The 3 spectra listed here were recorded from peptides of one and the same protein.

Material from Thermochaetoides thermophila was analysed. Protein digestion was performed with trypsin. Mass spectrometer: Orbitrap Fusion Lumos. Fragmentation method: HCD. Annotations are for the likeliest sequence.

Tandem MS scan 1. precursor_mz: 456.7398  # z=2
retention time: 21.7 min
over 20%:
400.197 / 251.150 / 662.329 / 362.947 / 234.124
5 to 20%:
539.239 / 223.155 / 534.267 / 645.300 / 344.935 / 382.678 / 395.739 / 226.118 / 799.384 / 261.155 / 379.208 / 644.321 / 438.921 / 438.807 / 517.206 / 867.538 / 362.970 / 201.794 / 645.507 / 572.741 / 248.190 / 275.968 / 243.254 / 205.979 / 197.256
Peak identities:
223.155,a2
251.150,b2
261.155,y2
379.208,b3
400.197,y6^2+
534.267,y4
539.239,b4
645.300,y5-NH3
662.329,y5
799.384,y6
Hits: {"IHQC[Carbamidomethyl]LNK": "high, 99%"}

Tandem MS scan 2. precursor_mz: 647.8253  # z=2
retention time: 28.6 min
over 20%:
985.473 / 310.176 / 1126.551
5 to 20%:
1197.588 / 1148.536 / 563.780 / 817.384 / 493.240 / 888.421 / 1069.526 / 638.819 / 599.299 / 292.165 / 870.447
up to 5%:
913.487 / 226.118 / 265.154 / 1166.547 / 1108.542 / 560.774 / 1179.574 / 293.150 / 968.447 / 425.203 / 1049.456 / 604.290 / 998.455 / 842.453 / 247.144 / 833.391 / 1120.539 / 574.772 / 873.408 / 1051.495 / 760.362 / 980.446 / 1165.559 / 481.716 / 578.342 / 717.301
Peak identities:
226.118,b3
292.165,y2-H2O
293.150,y2-NH3
310.176,y2
425.203,y3
493.240,b9^2+
563.780,y9^2+
574.772,b10^2+
578.342,b6
599.299,y10^2+
638.819,precursor-H2O^2+
717.301,y5
760.362,int(PVRYED)
842.453,a8
870.447,b8
873.408,y6
968.447,b9-NH3
985.473,b9
1069.526,y8
1108.542,y9-H2O
1120.539,a10
1126.551,y9
1148.536,b10
1179.574,y10-H2O
1197.588,y10
Hits: {"PAGPVRYEDYK": "high, 99%"}

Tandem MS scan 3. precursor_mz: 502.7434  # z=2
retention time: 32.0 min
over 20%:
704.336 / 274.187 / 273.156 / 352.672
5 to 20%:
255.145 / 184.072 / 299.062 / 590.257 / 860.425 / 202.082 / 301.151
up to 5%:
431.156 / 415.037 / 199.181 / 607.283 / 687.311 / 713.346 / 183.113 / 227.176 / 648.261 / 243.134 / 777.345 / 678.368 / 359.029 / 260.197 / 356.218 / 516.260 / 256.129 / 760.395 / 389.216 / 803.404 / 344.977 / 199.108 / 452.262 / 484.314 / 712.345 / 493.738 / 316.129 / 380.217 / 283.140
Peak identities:
184.072,b3-H2O
202.082,b3
273.156,a4
274.187,y2
283.140,b4-H2O
301.151,b4
316.129,int(PW[Dioxidation])
352.672,y5^2+
389.216,y3
431.156,int(PW[Dioxidation]D)
493.738,precursor-H2O^2+
590.257,y4-NH3
607.283,y4
687.311,y5-NH3
704.336,y5
803.404,y6
860.425,y7
Hits: {"GSGVPW[Dioxidation]DVR": "fairly high, 90%"}

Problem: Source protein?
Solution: NADH-ubiquinone oxidoreductase 49 kDa subunit-like protein (CTHT_0057080, G0SCG0, Chaetomium thermophilum).

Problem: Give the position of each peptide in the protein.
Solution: GSGVPWDVR (338-346), IHQCLNK (387-393), PAGPVRYEDYK (395-405).

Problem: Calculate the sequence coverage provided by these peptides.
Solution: They cover 27 of 506 residues (5%).